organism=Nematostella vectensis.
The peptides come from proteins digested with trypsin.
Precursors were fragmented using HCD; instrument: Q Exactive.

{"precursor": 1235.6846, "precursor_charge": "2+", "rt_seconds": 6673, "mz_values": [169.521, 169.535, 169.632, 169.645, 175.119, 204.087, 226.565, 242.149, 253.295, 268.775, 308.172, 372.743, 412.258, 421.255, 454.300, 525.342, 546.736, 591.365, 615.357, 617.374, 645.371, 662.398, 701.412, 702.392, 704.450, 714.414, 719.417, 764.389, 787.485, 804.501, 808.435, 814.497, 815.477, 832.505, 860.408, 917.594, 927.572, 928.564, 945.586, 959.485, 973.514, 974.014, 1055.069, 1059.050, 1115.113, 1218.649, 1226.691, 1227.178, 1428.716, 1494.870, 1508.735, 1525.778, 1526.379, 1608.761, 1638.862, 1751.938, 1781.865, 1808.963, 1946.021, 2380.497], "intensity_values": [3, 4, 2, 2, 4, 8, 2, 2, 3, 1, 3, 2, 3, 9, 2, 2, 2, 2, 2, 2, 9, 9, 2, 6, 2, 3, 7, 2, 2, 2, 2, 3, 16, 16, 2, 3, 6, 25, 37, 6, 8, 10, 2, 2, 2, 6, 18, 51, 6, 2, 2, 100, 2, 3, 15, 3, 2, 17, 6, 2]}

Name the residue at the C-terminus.
It is arginine (R).

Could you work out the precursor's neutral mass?
Neutral mass = 2 × (m/z − 1.00728) = 2469.355 Da.

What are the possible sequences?
QILGIHGLLPPC(cam)VISQEIQAQR
Chance of being right: 99%
Alternatives: n/a

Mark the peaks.
175.119: y1, 615.357: y5, 959.485: y8, 1428.716: y12, 1525.778: y13, 1638.862: y14, 1751.938: y15, 1808.963: y16, 1946.021: y17, 973.514: y17 2+, 1115.113: y20 2+, 242.149: b2, 412.258: b4, 525.342: b5, 662.398: b6, 719.417: b7, 832.505: b8, 945.586: b9, 1508.735: y13-NH3, 645.371: b6-NH3, 701.412: b7-H2O, 702.392: b7-NH3, 814.497: b8-H2O, 815.477: b8-NH3, 927.572: b9-H2O, 928.564: b9-NH3, 917.594: a9, 1226.691: precursor-H2O 2+, 1227.178: precursor-NH3 2+, 308.172: int GIH, 421.255: int LGIH, 974.014: y17 2+ iso1

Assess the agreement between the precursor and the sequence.
The calculated m/z comes out at 1235.6836, for an error of +0.8 ppm.

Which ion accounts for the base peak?
m/z 1525.778 is y13: the last 13 residues (PPCVISQEIQAQR), charge 1+.

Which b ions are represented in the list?
b2, b4, b5, b6, b7, b8 and b9.

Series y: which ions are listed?
y1, y5, y8, y12, y13, y14, y15, y16, y17 and y20.